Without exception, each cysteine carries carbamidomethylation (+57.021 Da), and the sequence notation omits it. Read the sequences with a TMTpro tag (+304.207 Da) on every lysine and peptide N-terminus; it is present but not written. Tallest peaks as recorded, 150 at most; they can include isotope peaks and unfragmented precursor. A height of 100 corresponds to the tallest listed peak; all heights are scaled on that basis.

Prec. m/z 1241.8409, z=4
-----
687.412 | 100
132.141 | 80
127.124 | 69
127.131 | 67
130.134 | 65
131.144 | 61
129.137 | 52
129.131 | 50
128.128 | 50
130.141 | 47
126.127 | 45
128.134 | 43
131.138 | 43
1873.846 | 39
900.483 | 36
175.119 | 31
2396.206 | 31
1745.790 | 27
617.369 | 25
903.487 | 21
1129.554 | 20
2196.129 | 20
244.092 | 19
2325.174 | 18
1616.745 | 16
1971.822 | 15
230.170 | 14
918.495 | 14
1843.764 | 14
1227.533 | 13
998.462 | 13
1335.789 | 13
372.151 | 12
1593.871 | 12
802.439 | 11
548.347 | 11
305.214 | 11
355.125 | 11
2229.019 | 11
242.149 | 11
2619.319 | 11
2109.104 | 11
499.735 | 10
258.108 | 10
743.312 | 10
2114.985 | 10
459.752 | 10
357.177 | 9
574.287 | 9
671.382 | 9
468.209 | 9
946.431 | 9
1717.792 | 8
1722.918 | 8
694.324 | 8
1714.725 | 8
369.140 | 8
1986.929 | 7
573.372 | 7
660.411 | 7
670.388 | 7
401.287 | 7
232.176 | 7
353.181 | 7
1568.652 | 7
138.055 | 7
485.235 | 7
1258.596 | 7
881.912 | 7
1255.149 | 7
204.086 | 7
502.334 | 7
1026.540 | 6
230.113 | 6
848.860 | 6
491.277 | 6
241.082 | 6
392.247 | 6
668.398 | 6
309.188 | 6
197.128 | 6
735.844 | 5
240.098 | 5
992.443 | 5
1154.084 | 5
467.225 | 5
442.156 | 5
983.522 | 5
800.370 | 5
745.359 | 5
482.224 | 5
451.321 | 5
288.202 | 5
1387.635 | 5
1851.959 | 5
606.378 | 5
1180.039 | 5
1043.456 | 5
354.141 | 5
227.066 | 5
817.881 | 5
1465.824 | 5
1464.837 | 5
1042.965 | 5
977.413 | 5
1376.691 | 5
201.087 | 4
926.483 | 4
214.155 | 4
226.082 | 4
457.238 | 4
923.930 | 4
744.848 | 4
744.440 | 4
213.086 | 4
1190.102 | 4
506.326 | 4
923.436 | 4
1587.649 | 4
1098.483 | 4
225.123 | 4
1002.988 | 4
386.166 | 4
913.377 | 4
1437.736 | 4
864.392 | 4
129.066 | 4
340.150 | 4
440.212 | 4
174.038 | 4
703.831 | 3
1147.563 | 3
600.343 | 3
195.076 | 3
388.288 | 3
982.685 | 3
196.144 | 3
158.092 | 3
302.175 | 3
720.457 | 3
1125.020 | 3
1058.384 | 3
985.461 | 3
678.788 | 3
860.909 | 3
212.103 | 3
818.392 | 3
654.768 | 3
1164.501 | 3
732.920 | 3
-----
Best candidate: SRS(+79.97)APDGGDEETQEQLQDQIAESGSIEEEEKTDNATLLR
Probability: 99%
Calculated mass: 4963.3341 Da
Mass error: +0.1 ppm
Backbone bonds with an ion: 31 of 38
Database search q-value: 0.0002
Protein match: WD repeat and FYVE domain-containing protein 3 (Wdfy3, Q6VNB8)
Observed mass: 4963.334 Da
Stretches of unproven order: S3-D6, G7-D9, T12-Q13, S25-I26
Fragment annotation: 687.412 [y6+] | 132.141 [tag reporter] | 127.124 [tag reporter] | 127.131 [tag reporter] | 130.134 [tag reporter] | 131.144 [tag reporter] | 129.137 [tag reporter] | 129.131 [tag reporter] | 128.128 [tag reporter] | 130.141 [tag reporter] | 126.127 [tag reporter] | 128.134 [tag reporter] | 131.138 [tag reporter] | 1873.846 [b15-H3PO4+] | 900.483 [b6-H3PO4+] | 175.119 [y1+] | 2396.206 [y19+] | 1745.790 [b14-H3PO4+] | 617.369 [b3-H3PO4+] | 903.487 [y8+] | 1129.554 [b9-H3PO4+] | 2196.129 [y17+] | 244.092 [internal QD] | 2325.174 [y18+] | 1616.745 [b13-H3PO4+] | 1971.822 [b15+] | 1843.764 [b14+] | 1227.533 [b9+] | 998.462 [b6+] | 1335.789 [y9+] | 372.151 [internal QDQ] | 1593.871 [y11+] | 802.439 [y7+] | 548.347 [b2+] | 305.214 [intact tag] | 242.149 [internal QL] | 2619.319 [y21-H2O+] | 2109.104 [y16+] | 499.735 [b6++] | 258.108 [internal QE] | 743.312 [b11++] | 2114.985 [b17-H3PO4+] | 357.177 [internal LQD] | 1722.918 [y12+] | 694.324 [b11-H3PO4++] | 1714.725 [b13+] | 1986.929 [b16-H3PO4+] | 573.372 [y5+] | 670.388 [y6-NH3+] | 401.287 [y3+] | 1568.652 [b12-H2O+] | 485.235 [internal QLQD] | 1258.596 [b10-H3PO4+] | 1255.149 [y20++] | 502.334 [y4+] | 1026.540 [y15++] | 230.113 [internal TQ] | 848.860 [b13-H2O++] | 392.247 [b1+] | 668.398 [y9++] | 309.188 [b3-H3PO4++] | 240.098 [internal QE-H2O] | 1154.084 [y18-H2O++] | 442.156 [internal PDGGD] | 288.202 [y2+] | 1387.635 [b11-H3PO4+] | 1851.959 [y13+] | 1464.837 [y10+] | 1042.965 [b16++] | 977.413 [b15-H2O++] | 1376.691 [y22++] | 201.087 [internal AE] | 926.483 [y13++] | 214.155 [internal QL-CO] | 744.848 [b12-H3PO4++] | 213.086 [internal PD] | 1190.102 [y19-NH3++] | 1098.483 [b17-NH3++] | 386.166 [internal QEQ] | 913.377 [b14-H2O++] | 158.092 [y1-NH3+] | 678.788 [b10++] | 212.103 [internal TQ-H2O] | 1164.501 [b18++] | 732.920 [y10++]

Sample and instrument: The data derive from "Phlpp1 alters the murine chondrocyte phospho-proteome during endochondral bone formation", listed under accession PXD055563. Sample source (organism): Mus musculus. Conditions of this sample: material: chondrocytes; extract: phosphopeptide enriched (Fe-NTA); fraction: 03. Proteins were proteolysed with trypsin. Spectra were acquired on Orbitrap Fusion Lumos.